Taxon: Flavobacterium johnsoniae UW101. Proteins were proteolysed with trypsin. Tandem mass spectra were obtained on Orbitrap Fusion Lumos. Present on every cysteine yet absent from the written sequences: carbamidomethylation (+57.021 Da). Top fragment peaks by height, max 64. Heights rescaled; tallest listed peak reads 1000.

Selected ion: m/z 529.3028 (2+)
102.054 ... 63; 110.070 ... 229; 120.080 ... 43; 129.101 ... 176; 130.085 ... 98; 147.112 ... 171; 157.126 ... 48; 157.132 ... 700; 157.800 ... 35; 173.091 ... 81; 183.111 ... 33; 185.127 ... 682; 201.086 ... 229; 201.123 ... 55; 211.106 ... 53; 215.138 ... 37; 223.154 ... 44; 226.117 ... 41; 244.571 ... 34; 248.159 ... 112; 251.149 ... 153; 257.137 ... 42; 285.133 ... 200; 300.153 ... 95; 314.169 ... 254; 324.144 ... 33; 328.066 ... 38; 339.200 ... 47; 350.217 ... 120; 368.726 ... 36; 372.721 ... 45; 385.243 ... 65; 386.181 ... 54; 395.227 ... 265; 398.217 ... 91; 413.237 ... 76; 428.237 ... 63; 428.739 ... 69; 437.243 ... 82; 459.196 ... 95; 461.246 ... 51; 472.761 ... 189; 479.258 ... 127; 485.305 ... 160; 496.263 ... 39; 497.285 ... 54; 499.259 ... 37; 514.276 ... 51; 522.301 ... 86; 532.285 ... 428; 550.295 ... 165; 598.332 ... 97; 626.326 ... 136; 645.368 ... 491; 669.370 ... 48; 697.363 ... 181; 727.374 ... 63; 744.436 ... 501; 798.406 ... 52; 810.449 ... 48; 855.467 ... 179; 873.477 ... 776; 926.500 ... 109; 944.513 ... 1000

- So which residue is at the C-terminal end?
  Lysine (K)

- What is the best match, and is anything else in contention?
  IAEVLHFTK (secure)

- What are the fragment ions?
  102.054: imm. E; 110.070: imm. H; 120.080: imm. F; 129.101: y_1-H2O; 130.085: y_1-NH3; 147.112: y_1; 157.132: a_2; 173.091: internal-AE-CO; 185.127: b_2; 201.086: internal-AE; 223.154: internal-LH-CO; 248.159: y_2; 251.149: internal-LH; 257.137: internal-HF-CO; 285.133: internal-HF; 300.153: internal-AEV; 314.169: b_3; 350.217: internal-VLH; 372.721: y_6++; 385.243: a_4; 386.181: internal-HFT; 395.227: y_3; 398.217: internal-LHF; 413.237: b_4; 428.237: y_7-H2O++; 428.739: y_7-H2O++ isotope; 437.243: y_7++; 472.761: y_8++; 479.258: internal-EVLH; 497.285: internal-VLHF; 514.276: y_4-H2O; 532.285: y_4; 645.368: y_5; 744.436: y_6; 810.449: b_7; 855.467: y_7-H2O; 873.477: y_7; 926.500: y_8-H2O; 944.513: y_8

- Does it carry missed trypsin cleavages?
  None present.

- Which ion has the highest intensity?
  That peak, m/z 944.513, is y_8: the last 8 residues (AEVLHFTK), charge 1+.

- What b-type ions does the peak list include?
  b2, b3, b4 and b7.

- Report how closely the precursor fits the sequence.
  m/z (calc) = 529.3057; error = -5.4 ppm.